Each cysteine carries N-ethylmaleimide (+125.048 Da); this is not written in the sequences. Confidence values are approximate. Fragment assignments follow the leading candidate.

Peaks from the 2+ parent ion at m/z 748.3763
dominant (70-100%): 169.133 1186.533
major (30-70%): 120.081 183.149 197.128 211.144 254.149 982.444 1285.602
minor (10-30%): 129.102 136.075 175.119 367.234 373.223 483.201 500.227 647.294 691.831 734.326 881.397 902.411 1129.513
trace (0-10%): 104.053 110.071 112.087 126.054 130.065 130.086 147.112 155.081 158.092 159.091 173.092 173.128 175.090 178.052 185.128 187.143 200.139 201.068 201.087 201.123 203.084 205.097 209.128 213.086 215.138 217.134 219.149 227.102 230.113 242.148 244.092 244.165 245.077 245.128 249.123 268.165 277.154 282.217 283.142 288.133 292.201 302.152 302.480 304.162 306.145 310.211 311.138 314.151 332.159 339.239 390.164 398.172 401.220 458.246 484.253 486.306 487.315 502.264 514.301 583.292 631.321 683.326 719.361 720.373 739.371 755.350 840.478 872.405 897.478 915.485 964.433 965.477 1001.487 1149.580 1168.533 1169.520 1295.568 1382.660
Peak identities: 175.12 y_1 +R, 500.23 y_3 +PC, 647.29 y_4 +F, 734.33 y_5 +S, 881.40 y_6 +F, 982.44 y_7 +T, 1129.51 y_8 +F, 1186.53 y_9 +G, 1285.60 y_10 +V, 1382.66 y_11 +P, 691.83 y_11^2+, 211.14 b_2 +LP, 310.21 b_3 +V, 367.23 b_4 +G, 514.30 b_5 +F, 158.09 y_1-17, 483.20 y_3-17, 964.43 y_7-18, 1168.53 y_9-18, 292.20 b_3-18, 183.15 a_2, 282.22 a_3, 339.24 a_4, 486.31 a_5, 739.37 precursor-18^2+, 169.13 internal-PV-28, 197.13 internal-PV, 205.10 internal-GF, 217.13 internal-FP-28, 245.13 internal-FP, 249.12 internal-FT, 254.15 internal-PVG, 288.13 internal-GFT-18, 304.16 internal-VGF, 306.15 internal-GFT, 314.15 internal-SFP-18, 332.16 internal-SFP, 401.22 internal-PVGF, 502.26 internal-PVGFT, 112.09 Imm-R-17, 120.08 Imm-F
What it could be: {"LPVGFTFSFPCR": "secure"}
Mods: only the fixed ones
Matched intensity: 72%
Cleavages seen: 10 of 11
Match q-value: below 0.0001
Protein's organism: Rattus norvegicus
Neutral mass: 1494.738 Da
Order taken from the database: P10-C11

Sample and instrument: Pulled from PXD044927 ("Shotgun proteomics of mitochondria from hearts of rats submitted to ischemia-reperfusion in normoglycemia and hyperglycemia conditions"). Sample origin: Rattus norvegicus. Recorded for this sample: material: cardiac mitochondria; treatment: ex vivo ischemia-reperfusion; medium: hyperglycemic Krebs-Henseleit buffer. enzyme=trypsin. Recorded on Q Exactive HF.